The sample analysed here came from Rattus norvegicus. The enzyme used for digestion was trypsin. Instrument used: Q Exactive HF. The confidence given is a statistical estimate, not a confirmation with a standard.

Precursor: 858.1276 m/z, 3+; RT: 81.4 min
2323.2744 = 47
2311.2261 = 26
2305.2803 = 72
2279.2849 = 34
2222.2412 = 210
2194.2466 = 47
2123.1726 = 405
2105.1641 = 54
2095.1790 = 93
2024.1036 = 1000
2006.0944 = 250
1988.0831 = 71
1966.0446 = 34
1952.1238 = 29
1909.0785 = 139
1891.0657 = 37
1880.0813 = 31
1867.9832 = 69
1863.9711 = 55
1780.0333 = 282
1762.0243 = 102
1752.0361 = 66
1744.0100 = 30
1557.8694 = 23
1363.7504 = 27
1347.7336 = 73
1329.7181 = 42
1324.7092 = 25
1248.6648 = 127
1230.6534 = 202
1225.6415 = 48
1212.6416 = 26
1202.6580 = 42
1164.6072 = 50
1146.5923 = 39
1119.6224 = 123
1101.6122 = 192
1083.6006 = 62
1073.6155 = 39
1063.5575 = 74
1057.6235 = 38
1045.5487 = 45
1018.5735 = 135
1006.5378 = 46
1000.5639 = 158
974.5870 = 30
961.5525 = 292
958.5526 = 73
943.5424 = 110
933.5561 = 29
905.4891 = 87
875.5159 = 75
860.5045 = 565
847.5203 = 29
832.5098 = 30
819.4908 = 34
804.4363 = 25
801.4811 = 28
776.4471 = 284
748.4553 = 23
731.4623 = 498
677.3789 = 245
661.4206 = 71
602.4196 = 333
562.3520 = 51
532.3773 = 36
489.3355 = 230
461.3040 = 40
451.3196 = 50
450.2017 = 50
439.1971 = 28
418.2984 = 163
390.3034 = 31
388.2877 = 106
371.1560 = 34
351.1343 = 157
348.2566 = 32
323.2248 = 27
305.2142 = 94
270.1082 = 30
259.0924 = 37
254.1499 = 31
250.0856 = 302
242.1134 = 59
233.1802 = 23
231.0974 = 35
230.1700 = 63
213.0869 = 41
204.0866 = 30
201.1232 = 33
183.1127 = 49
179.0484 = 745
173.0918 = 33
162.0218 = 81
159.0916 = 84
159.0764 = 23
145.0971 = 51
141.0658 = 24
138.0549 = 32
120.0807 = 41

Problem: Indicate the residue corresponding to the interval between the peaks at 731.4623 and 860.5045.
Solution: The step is 129.0422; glutamate (E) has residue mass 129.0426 and matches it.

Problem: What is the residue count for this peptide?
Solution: It contains 18 residues.

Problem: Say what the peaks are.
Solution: 141.07 (int TG-H2O); 145.10 (int TA-CO); 159.08 (int TG); 173.09 (int TA); 179.05 (y1); 183.11 (int VT-H2O); 201.12 (int VT); 213.09 (int ET-H2O); 231.10 (int ET); 250.09 (y2); 259.09 (int EE); 305.21 (tag ion); 351.13 (y3); 390.30 (a1); 418.30 (b1); 450.20 (y4); 489.34 (b2); 532.38 (int VK[+304.2071]); 562.35 (int K[+304.2071]E); 602.42 (b3); 661.42 (int EVK[+304.2071]); 677.38 (int K[+304.2071]ED); 731.46 (b4); 776.45 (int VK[+304.2071]ED); 832.51 (a5); 860.50 (b5); 933.56 (a6); 943.54 (b6-H2O); 961.55 (b6); 1000.56 (b7-H2O); 1018.57 (b7); 1101.61 (b8-H2O); 1119.62 (b8); 1225.64 (y8); 1230.65 (b9-H2O); 1248.66 (b9); 1324.71 (y9); 1329.72 (b10-H2O); 1347.73 (b10); 1752.04 (a11); 1762.02 (b11-H2O); 1780.03 (b11); 1891.07 (b12-H2O); 1909.08 (b12); 2006.09 (b13-H2O); 2024.10 (b13); 2095.18 (a14); 2105.16 (b14-H2O); 2123.17 (b14); 2194.25 (a15); 2222.24 (b15); 2305.28 (b16-H2O); 2323.27 (b16)

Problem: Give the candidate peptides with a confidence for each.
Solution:
1. [+304.2071]-LALEETGTEVK[+304.2071]EDVVTAC[+57.0215] (99%)

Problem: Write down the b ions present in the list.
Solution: b1, b2, b3, b4, b5, b6, b7, b8, b9, b10, b11, b12, b13, b14, b15 and b16.

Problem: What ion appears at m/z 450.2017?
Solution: The m/z 450.2017 peak is y4, meaning the last 4 residues (VTAC), charge 1+.